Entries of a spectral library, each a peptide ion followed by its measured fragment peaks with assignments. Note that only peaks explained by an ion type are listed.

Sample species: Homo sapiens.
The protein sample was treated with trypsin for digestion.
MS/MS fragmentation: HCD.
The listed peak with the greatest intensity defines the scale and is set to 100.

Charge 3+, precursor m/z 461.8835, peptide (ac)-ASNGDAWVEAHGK
826.427=24.7 = y7
809.408=6.9 = y7-NH3
640.344=65.7 = y6
558.215=17.3 = b6
541.275=50.9 = y5
523.269=10.2 = y5-H2O
487.177=26.1 = b5
469.175=8.1 = b5-H2O
412.232=22.9 = y4
372.156=9.8 = b4
341.193=28.5 = y3
287.102=13.6 = int NGD
209.104=9.5 = int AH
204.135=18.0 = y2
202.084=9.3 = int SN
201.089=14.3 = b2
187.108=16.7 = y2-NH3
183.076=18.9 = b2-H2O
173.092=23.4 = a2
172.074=10.4 = int NG
159.092=100.0 = imm. W
147.113=32.2 = y1
144.077=4.9 = int NG-CO
130.087=14.2 = y1-NH3
129.102=50.6 = y1-H2O
110.071=26.0 = imm. H
102.055=11.8 = imm. E
How sure: 0.99